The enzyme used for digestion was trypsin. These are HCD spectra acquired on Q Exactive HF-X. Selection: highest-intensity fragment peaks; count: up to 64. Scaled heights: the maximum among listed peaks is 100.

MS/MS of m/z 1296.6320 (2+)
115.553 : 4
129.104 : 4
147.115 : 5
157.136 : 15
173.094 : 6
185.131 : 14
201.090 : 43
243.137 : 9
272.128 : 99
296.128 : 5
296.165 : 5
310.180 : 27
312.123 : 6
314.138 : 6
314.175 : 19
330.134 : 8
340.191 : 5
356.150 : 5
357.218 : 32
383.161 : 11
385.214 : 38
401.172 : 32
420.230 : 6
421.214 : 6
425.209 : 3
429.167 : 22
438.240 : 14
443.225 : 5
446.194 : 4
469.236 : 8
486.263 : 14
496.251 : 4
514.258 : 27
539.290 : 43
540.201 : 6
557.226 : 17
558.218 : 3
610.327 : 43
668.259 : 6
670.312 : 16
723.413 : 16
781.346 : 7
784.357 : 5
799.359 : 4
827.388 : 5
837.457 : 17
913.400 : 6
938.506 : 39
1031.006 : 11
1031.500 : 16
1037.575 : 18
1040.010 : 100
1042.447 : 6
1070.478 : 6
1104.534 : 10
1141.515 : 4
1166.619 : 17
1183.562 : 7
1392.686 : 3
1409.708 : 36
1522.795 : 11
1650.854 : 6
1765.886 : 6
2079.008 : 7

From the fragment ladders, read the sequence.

The uncharged mass of the precursor at m/z 1296.6320 (2+) is 2591.249 Da.

y series, C-terminal residue first, counted from water plus a proton (19.018):
y1 147.115: +128.097 = K
y2 310.180: +163.065 = Y
y3 438.240: +128.060 = Q
y4 539.290: +101.050 = T
y5 610.327: +71.037 = A
y6 723.413: +113.086 = L/I
y7 837.457: +114.044 = N
y8 938.506: +101.049 = T
y9 1037.575: +99.069 = V
y10 1166.619: +129.044 = E
y12 1409.708: +243.089 = a gap that fits D + Q, or E + N, or G + W (order open)
y13 1522.795: +113.087 = L/I
y14 1650.854: +128.059 = Q
y15 1765.886: +115.032 = D
y? 2079.008: +313.122 = residues not identified by this step
The whole peptide (MH+) lies 513.25 above the last y ion, matching residues not identified by this step

b-ion series, N-terminus onward, starting at 1.007 (a proton):
b2 201.090: +200.083 = a gap that fits A + E (order open)
b3 272.128: +71.038 = A
b4 385.214: +113.086 = L/I
b5 514.258: +129.044 = E
b? 827.388: +313.130 = residues not identified by this step
b? 1070.478: +243.090 = a gap that fits D + Q, or E + N, or G + W (order open)
b? 1183.562: +113.084 = L/I

Together the steps give <gap 200.083>ALE<gap 313.130>DQL<gap 243.089>EVTNLATQYK, with each open stretch written as its mass. Mass does not tell L from I, so L stands for either.

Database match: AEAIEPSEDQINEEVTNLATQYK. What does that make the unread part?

The gap of 200.083 is AE, calculated 200.080.
The gap of 313.130 is PSE, calculated 313.127.
The gap of 243.089 is NE, calculated 243.086.
Its calculated mass is 2591.224 Da, and the precursor gives 2591.249.

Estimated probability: 0.99
Peak labels:
129.10  y1-H2O
147.12  y1
157.14  internal AI-CO
173.09  a2
185.13  internal AI
201.09  b2
243.14  internal IE
272.13  b3
296.13  internal EPS-H2O
296.17  internal EAI-H2O
310.18  y2
314.14  internal EPS
314.18  internal EAI
340.19  internal IEP
357.22  a4
385.21  b4
420.23  y3-H2O
421.21  y3-NH3
429.17  internal PSED
438.24  y3
486.26  a5
496.25  b5-H2O
514.26  b5
539.29  y4
557.23  internal PSEDQ
610.33  y5
670.31  internal PSEDQI
723.41  y6
827.39  b8
837.46  y7
938.51  y8
1031.01  y18-H2O++
1031.50  y18-NH3++
1037.58  y9
1040.01  y18++
1070.48  b10
1104.53  y19++
1166.62  y10
1183.56  b11
1392.69  y12-NH3
1409.71  y12
1522.80  y13
1650.85  y14
1765.89  y15
2079.01  y18